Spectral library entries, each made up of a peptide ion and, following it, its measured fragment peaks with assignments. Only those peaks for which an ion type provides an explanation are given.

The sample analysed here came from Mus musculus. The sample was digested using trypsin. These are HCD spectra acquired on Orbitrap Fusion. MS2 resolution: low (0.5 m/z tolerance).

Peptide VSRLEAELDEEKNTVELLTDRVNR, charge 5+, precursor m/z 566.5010
(175.1, 13) (y1)|(229.1, 16) (b4²⁺)|(272.8, 27) (y4²⁺)|(328.8, 9) (b6²⁺)|(343.4, 7) (b3)|
(380.9, 25) (y6²⁺)|(437.4, 31) (y7²⁺)|(493.7, 29) (y8²⁺)|(558.3, 91) (y9²⁺)|(585.3, 29) (b5)|
(644.6, 100) (y16³⁺)|(682.1, 43) (y17³⁺)|(715.6, 69) (y12²⁺)|(785.4, 73) (b7)|(786.5, 39) (b7 isotope)|
(799.2, 22) (b14-H2O²⁺)|(808.0, 23) (b14²⁺)|(844.2, 18) (y14²⁺)|(856.5, 14) (y7-NH3)|(898.5, 9) (b8)|
(908.8, 9) (y15²⁺)|(966.4, 11) (y16²⁺)|(1013.5, 7) (b9)|(1014.6, 4) (b9 isotope)|(1022.8, 4) (y17²⁺)|
(1142.6, 4) (b10)|(1271.7, 7) (b11)|(1272.6, 5) (b11 isotope)
Reliability: 99%

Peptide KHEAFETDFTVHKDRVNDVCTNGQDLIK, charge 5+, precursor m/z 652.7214
(120.2, 48) (immonium F)|(129.1, 86) (y1-H2O)|(147.1, 73) (y1)|(260.2, 37) (y2)|(307.3, 28) (b5²⁺)|
(371.8, 47) (b6²⁺)|(373.2, 31) (y3)|(422.5, 21) (b7²⁺)|(466.2, 28) (b4)|(479.9, 21) (b8²⁺)|
(488.3, 68) (y4)|(489.5, 28) (y4 isotope)|(595.4, 28) (b5-H2O)|(649.4, 52) (precursor-H2O⁵⁺)|(673.4, 75) (y6)|
(724.3, 84) (b18³⁺ or b6-H2O)|(791.7, 75) (b20³⁺)|(840.4, 100) (y22³⁺)|(909.8, 27) (y16²⁺)|(978.1, 29) (y17²⁺)|
(1076.7, 20) (b18-H2O²⁺)|(1105.6, 11) (b9)
Reliability: 99%

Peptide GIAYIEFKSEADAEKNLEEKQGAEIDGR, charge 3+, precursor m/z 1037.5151
(136.1, 14) (immonium Y)|(143.2, 23) (a2)|(171.1, 25) (b2)|(232.1, 98) (y2)|(242.2, 60) (b3)|
(347.2, 9) (y3)|(377.2, 22) (a4)|(405.2, 43) (b4)|(460.3, 15) (y4)|(490.3, 15) (a5)|
(518.4, 15) (b5)|(619.4, 10) (a6)|(647.4, 16) (b6)|(660.4, 9) (y6)|(673.0, 10) (y12²⁺)|
(717.4, 33) (y7)|(718.4, 14) (y7 isotope)|(793.9, 9) (y14²⁺)|(845.5, 31) (y8)|(846.5, 17) (y8 isotope)|
(865.5, 14) (y23³⁺)|(894.2, 44) (y16²⁺)|(903.2, 39) (y24³⁺)|(951.8, 26) (y17²⁺)|(973.5, 27) (y9)|
(987.3, 29) (y18²⁺)|(1051.7, 28) (y19²⁺)|(1095.4, 100) (y20²⁺)|(1102.6, 28) (y10)|(1103.5, 19) (y10 isotope)|
(1133.9, 29) (b20²⁺)|(1159.4, 55) (y21²⁺)|(1198.0, 23) (b21²⁺)|(1232.9, 74) (y22²⁺)|(1297.5, 95) (y23²⁺)|
(1344.7, 16) (y12)|(1354.0, 43) (y24²⁺)
Reliability: 99%